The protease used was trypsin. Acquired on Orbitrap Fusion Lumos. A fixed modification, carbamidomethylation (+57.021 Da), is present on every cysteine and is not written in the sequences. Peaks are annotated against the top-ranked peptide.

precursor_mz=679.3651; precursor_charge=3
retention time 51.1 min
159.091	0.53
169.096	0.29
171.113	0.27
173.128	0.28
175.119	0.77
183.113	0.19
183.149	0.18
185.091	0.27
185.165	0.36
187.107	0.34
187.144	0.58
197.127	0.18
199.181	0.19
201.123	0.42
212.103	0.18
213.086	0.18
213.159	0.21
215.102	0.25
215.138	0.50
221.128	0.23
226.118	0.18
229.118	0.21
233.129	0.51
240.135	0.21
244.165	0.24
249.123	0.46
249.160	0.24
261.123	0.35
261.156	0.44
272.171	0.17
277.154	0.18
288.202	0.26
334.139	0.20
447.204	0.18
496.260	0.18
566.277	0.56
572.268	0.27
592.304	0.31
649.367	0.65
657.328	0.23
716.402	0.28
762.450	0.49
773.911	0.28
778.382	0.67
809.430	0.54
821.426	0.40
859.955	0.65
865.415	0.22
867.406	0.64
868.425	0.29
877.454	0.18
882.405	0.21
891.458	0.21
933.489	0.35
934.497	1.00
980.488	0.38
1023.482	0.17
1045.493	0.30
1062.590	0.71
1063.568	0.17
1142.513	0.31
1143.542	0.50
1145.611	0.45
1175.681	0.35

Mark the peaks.
y1 +R	175.119
y5	649.367
y6 +L	762.450
y8 +GD	934.497
y9 +K	1062.590
y10 +L	1175.681
y12++ +QQ	716.402
y13++ +D	773.911
y14++ +A	809.430
y15++ +T	859.955
y16++ +F	933.489
b2 +GL	171.113

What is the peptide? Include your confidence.
GLFTADQQLKGDLPIYTR - 99%

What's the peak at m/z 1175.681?
The peak at m/z 1175.681 is assigned to y10, which represents the last 10 residues (LKGDLPIYTR), charge 1+.

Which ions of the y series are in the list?
y1, y5, y6, y8, y9, y10, y12, y13, y14, y15 and y16.

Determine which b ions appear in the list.
b2.